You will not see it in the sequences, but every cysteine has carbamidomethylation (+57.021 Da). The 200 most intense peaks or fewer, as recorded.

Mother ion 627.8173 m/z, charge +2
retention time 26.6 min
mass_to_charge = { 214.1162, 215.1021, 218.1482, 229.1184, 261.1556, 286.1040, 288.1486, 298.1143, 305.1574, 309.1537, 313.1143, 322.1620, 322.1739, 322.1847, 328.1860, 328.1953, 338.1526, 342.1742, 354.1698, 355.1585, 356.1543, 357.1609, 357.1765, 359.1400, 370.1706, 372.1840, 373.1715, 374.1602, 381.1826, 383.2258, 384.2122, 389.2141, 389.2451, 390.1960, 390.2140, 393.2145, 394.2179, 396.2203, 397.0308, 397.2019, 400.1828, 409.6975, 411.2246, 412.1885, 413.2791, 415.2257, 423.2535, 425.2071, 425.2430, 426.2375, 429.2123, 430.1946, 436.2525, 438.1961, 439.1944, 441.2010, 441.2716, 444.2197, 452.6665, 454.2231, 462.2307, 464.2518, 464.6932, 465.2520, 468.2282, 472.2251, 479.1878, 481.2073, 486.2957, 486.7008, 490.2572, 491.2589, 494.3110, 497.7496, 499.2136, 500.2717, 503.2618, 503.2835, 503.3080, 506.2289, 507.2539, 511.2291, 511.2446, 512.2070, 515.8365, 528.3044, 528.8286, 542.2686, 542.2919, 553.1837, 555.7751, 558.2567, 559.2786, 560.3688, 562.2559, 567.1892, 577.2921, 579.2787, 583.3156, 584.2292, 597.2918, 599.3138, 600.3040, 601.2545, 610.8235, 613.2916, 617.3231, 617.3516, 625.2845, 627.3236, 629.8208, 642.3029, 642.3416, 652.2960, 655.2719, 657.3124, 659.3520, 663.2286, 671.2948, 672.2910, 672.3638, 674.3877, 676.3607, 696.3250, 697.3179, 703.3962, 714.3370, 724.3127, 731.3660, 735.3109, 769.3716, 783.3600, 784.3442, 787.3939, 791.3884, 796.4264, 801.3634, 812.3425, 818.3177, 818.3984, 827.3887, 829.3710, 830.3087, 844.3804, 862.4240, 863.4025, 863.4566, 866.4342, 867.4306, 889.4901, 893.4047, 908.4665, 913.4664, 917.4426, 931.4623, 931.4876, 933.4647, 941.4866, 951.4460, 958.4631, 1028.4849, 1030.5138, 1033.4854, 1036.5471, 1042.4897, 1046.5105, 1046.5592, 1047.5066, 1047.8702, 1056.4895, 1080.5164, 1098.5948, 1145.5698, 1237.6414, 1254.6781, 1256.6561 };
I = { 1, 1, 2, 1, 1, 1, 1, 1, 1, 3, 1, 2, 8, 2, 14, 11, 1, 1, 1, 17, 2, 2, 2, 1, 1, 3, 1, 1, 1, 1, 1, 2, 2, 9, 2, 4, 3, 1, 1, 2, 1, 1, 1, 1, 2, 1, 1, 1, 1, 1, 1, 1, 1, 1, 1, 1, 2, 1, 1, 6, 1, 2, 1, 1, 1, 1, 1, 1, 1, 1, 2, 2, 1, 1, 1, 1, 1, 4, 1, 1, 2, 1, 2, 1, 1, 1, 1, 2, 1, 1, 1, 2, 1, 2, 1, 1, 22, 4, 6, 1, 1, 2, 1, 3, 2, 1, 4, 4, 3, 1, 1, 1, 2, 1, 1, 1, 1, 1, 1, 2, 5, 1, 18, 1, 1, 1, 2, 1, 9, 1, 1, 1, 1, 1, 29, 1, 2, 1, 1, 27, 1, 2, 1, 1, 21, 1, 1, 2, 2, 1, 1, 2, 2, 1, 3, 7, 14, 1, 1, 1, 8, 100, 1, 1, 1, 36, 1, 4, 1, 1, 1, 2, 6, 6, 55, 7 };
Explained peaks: 215.1021 DV internal, 261.1556 y3, 322.1739 b3, 355.1585 PAAD internal, 357.1765 AADV internal, 372.1840 y4-NH3, 373.1715 ADVS internal, 389.2141 y4, 393.2145 b4, 436.2525 a5, 464.2518 b5, 465.2520 b5 iso1, 490.2572 y5, 507.2539 y11-NH3²⁺, 559.2786 y6-H2O, 562.2559 b6-NH3, 577.2921 y6, 579.2787 b6, 676.3607 y7, 791.3884 y8, 862.4240 y9, 866.4342 b9, 867.4306 b9 iso1, 933.4647 y10, 1030.5138 y11, 1033.4854 b11-H2O
Match: [Gln->pyro-Glu]-QIPAADVSTQGGK
Confidence in the match: 99%
Runners-up: none
Modifications: cyclisation to pyroglutamate on the N-terminus | Formula: C53H87N15O20 | Calculated monoisotopic mass: 1253.6252 Da | Intensity explained: 40% | Protein: D-3-phosphoglycerate dehydrogenase (CCNA_03322, A0A0H3CCT7) | Location: 117-129 | Order not fixed by the main ion series: Q1-I2, G11-K13

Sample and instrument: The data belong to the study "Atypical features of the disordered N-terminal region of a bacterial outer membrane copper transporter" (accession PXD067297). organism=Caulobacter vibrioides NA1000. Sample conditions: strain: NA1000; medium: PYE. Cleavage enzyme: trypsin. Measurements were performed with timsTOF Pro as the instrument.